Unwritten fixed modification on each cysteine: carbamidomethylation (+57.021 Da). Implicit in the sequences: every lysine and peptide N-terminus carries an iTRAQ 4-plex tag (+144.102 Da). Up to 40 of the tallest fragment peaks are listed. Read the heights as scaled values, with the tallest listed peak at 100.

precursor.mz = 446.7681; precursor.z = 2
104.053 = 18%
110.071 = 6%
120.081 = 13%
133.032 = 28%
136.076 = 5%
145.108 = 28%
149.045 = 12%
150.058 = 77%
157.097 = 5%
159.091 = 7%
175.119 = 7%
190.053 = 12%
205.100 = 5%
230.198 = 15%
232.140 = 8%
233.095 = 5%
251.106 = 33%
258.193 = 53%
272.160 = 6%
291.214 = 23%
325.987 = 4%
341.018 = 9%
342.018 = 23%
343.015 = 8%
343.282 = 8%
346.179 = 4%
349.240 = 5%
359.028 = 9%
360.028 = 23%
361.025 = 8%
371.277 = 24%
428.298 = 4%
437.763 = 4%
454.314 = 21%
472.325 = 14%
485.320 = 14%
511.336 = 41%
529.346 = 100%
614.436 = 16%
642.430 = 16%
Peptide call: LLTGLTM
Confidence: likely, 75%
Other candidates: LITGLTM - unlikely, 25%
Observed mass: 891.522 Da
Assigned peaks (first sequence):
b4 529.346
y1 150.058
b1 258.193
b4-H2O 511.336
y2 251.106
whole tag 145.108
b2 371.277
b3-H2O 454.314
Imm-M 104.053
a5 614.436
b5 642.430
a1 230.198
b3 472.325
a2 343.282
int LTG 272.160
y2-H2O 233.095
y3-H2O 346.179
precursor-H2O++ 437.763

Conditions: Sampled organism(s): Mus musculus. Recorded for this sample: material: sperm; itraq mix: Cmtm4 knockout and wild type. Proteolytic enzyme: trypsin. For these measurements the instrument was Q Exactive.